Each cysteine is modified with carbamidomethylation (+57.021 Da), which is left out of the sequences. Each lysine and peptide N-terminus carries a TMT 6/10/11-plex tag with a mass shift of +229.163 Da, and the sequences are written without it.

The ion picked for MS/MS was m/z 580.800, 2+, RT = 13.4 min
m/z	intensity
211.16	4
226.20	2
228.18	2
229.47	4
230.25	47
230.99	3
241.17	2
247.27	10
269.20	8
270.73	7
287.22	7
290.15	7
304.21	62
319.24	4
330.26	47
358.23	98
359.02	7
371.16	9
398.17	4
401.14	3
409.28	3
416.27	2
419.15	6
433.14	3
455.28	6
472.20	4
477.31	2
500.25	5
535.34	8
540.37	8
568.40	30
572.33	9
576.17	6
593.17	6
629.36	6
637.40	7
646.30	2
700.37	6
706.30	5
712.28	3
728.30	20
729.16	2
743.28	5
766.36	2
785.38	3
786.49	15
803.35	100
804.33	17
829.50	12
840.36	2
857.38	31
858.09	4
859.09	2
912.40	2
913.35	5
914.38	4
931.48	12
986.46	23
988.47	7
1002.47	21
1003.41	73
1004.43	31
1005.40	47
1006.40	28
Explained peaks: {"304.21": "y(2)+", "330.26": "a(1)+", "358.23": "b(1)+", "433.14": "y(3)+", "455.28": "b(2)+", "540.37": "a(3)+", "568.40": "b(3)+", "576.17": "y(4)-NH3+", "593.17": "y(4)+", "700.37": "a(4)+", "706.30": "y(5)+", "728.30": "b(4)+", "729.16": "b(4)+ iso1", "785.38": "y(6)-H2O+", "803.35": "y(6)+", "804.33": "y(6)+ iso1", "829.50": "a(5)+", "840.36": "b(5)-NH3+", "857.38": "b(5)+", "986.46": "b(6)+"}
Candidates, best first:
- QPLCEER	99%
Monoisotopic mass: 1159.5858 Da
Measured neutral mass: 1159.585 Da
Order not fixed by the main ion series: none

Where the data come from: Species of origin: Mus musculus. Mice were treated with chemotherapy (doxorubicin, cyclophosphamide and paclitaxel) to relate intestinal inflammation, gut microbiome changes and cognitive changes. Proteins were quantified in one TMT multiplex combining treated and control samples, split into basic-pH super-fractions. The protease here was trypsin. Instrument | Orbitrap Eclipse. Fragment tolerance: 0.5 m/z.